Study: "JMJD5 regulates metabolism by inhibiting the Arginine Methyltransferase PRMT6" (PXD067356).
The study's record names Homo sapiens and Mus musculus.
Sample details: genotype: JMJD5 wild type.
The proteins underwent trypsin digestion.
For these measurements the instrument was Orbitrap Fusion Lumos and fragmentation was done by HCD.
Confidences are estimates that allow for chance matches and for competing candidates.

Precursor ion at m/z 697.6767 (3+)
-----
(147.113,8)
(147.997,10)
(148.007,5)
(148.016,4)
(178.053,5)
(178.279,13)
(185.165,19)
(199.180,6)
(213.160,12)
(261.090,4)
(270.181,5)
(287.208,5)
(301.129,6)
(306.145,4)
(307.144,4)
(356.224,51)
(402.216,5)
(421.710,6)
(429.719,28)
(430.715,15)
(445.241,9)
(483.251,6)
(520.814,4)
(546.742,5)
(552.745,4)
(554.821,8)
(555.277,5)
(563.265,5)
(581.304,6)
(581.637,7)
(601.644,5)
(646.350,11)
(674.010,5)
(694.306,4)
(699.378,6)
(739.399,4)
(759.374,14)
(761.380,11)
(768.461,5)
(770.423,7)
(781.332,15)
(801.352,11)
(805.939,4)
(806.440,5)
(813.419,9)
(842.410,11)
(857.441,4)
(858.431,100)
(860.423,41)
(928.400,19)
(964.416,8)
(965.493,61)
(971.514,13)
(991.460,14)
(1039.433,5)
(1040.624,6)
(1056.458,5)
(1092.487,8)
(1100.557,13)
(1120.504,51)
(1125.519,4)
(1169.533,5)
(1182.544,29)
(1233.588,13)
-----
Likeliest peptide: no reliable match
Neutral mass: 2090.008 Da